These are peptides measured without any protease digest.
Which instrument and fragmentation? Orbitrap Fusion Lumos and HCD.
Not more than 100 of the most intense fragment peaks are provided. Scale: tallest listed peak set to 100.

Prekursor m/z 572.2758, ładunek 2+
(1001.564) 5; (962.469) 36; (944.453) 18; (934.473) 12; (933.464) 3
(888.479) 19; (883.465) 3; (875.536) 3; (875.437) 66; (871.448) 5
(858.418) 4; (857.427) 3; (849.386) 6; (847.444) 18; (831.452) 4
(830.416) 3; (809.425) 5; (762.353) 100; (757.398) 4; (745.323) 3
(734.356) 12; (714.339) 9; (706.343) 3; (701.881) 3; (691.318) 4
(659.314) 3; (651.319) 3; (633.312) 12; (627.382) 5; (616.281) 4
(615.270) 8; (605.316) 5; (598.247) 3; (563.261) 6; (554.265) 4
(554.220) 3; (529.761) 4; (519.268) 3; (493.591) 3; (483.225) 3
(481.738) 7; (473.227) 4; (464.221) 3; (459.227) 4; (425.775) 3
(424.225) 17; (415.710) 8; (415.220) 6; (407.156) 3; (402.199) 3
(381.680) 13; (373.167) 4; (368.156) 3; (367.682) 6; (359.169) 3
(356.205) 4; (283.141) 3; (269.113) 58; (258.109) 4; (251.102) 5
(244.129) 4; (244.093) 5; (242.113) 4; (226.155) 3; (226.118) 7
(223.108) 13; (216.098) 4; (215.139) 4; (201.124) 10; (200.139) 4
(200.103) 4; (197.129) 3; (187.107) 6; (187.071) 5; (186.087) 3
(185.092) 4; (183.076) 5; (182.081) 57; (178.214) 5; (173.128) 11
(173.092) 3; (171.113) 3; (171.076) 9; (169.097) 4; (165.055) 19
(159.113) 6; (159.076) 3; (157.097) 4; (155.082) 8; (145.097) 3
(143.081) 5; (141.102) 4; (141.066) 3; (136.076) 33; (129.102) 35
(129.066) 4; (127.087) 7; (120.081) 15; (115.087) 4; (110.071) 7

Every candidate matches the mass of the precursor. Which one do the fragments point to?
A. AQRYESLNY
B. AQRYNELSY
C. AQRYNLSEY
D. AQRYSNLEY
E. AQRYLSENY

Answer: B (AQRYNELSY). b and y ion matches: 7 for A, 12 for B, 8 for C, 7 for D and 7 for E.

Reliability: high, 99%
Fragment annotation:
762.353	b6
875.437	b7
269.113	y2
182.081	y1
962.469	b8
136.076	imm. Y
847.444	a7
944.453	y7
381.680	b6(2+)
633.312	b5
734.356	a6
934.473	a8
173.128	LS-28 internal
201.124	LS internal
481.738	b8(2+)
563.261	RYNE internal
251.102	y2-18
183.076	b2-17
605.316	a5
244.093	NE internal
616.281	b5-17
473.227	b8-17(2+)
373.167	b6-17(2+)
216.098	NE-28 internal
858.418	b7-17
200.103	b2
356.205	b3
407.156	YNE internal
745.323	b6-17
519.268	b4
857.427	b7-18